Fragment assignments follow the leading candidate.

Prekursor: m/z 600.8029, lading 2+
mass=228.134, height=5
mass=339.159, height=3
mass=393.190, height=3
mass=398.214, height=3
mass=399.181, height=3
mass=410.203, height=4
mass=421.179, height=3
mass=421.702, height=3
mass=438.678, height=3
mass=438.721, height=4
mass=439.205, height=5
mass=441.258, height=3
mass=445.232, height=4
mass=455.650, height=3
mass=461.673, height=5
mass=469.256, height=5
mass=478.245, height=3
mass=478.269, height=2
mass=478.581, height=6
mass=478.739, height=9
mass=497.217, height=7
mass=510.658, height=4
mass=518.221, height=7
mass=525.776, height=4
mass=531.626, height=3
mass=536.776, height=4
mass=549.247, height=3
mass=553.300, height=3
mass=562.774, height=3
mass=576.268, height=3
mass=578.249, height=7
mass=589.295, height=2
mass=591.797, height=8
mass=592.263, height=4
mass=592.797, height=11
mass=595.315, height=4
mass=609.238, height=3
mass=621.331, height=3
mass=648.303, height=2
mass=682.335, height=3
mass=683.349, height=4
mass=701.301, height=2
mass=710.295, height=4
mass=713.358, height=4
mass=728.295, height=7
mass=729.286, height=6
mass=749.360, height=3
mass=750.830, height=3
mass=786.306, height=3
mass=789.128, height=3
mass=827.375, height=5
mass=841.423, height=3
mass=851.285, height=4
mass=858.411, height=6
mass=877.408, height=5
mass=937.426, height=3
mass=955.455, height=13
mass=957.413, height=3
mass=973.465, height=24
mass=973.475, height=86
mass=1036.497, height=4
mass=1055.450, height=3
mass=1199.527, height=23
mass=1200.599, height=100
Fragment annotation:
1200.599  p
973.475  y9
955.455  y9-H2O
591.797  p-H2O++
858.411  y8-H2O
228.134  b3
536.776  y10++
410.203  y7++
438.721  y8++
1036.497  b11-H2O
682.335  y6
553.300  y5
937.426  b10-H2O
478.269  y4-H2O
648.303  b7
Proposed sequence: GAVPGHEGSYVK (0.99)
Error: -1.9 ppm; From protein: Large ribosomal subunit protein uL3 (rplC, Q9A8V3); Protein's organism: Caulobacter vibrioides; Neutral mass: 1199.591 Da

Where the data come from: The sample analysed here came from Caulobacter vibrioides NA1000. Sample details: strain: NA1000; medium: PYE. The protein sample was treated with trypsin for digestion. Acquired on timsTOF Pro.